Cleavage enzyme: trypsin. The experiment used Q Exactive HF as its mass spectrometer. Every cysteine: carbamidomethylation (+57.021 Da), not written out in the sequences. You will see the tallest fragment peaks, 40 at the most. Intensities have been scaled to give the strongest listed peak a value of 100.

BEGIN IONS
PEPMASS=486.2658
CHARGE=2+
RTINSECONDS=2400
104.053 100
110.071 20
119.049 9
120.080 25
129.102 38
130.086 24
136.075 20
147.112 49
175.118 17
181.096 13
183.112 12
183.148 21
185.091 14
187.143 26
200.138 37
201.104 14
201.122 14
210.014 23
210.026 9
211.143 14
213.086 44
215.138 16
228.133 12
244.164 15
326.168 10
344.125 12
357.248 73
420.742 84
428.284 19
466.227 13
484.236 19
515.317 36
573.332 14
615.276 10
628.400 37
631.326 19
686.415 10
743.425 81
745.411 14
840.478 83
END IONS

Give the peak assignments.
- y1 +K, 147.112
- y3 +PI, 357.248
- y4 +A, 428.284
- y5 +S, 515.317
- y6 +L, 628.400
- y7 +D, 743.425
- y8 +P, 840.478
- y8^2+, 420.742
- b3 +MPD, 344.125
- b6 +LSA, 615.276
- y1-H2O, 129.102
- y1-NH3, 130.086
- a2, 201.104
- internal LS-H2O, 183.112
- internal PI-CO, 183.148
- internal PD-CO, 185.091
- internal LS, 201.122
- internal PI, 211.143
- internal PD, 213.086
- internal PDL, 326.168
- internal PDLSA, 484.236
- Imm-M, 104.053

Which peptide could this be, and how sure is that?
MPDLSAPIK
P(correct): 99%

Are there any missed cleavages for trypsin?
Count: 0.

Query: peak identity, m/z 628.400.
m/z 628.400 is due to y6, that is, the last 6 residues (LSAPIK), charge 1+.

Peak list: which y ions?
y1, y3, y4, y5, y6, y7 and y8.